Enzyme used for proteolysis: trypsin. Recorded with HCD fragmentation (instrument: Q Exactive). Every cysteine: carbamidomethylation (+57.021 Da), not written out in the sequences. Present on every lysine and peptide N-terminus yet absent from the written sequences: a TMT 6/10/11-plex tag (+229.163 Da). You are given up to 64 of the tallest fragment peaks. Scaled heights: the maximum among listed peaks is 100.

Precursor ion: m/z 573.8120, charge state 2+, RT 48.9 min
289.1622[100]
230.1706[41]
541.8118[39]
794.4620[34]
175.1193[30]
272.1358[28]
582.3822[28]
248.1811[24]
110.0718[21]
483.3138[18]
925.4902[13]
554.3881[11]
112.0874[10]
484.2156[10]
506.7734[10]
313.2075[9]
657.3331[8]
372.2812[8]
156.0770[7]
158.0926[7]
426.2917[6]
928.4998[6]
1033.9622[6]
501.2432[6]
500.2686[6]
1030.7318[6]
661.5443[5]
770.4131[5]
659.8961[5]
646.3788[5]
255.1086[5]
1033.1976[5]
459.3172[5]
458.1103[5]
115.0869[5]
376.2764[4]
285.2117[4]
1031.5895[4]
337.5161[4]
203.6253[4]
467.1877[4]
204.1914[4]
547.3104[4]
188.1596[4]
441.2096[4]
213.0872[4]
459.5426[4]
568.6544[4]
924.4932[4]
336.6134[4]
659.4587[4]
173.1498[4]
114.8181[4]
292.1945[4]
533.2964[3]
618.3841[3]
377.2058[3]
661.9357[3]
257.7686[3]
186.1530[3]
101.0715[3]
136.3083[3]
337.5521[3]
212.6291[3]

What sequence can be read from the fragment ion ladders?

Precursor neutral mass is 1145.609 Da (m/z 573.8120, charge state 2+).

Stepping through the y ions from the C-terminus, beginning from water plus a proton (19.018):
y1 175.1193: +156.1015 = R
y2 289.1622: +114.0429 = N
y4 501.2432: +212.0810 = possibly D + P (order not shown)
y? 657.3331: +156.0899 = possibly R, or G + V (order not shown)
y? 770.4131: +113.0800 = L/I
Remaining mass between the last y ion and MH+: 376.20 = M(+15.99) with the terminal +229.16

The b series goes from the N-terminus, and its starting value is a proton (1.007):
b1 377.2058: +376.1985 = M(+15.99) with the terminal +229.16
b3 547.3104: +170.1046 = possibly A + V, or G + L/I (order not shown)
b4 646.3788: +99.0684 = V

The complement of y 657.3331 lies 57.02 from b 547.3104: G

What the steps support is M[Oxidation]LGV[gap 212.0810]NR; they leave the rest open. L is written for L/I.

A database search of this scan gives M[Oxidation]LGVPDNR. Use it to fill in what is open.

The gap of 212.0810 is PD, calculated 212.080.
Peptide mass: 1145.607 Da (calculated).

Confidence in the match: 99%
Identified fragments:
- 175.1193: y1
- 289.1622: y2
- 501.2432: y4
- 657.3331: y6
- 770.4131: y7
- 377.2058: b1
- 547.3104: b3
- 646.3788: b4
- 158.0926: y1-NH3
- 272.1358: y2-NH3
- 484.2156: y4-NH3
- 426.2917: b2-CH4SO
- 483.3138: b3-CH4SO
- 582.3822: b4-CH4SO
- 794.4620: b6-CH4SO
- 618.3841: a4
- 541.8118: precursor-CH4SO²⁺
- 112.0874: imm(R-NH3)
- 230.1706: tag ion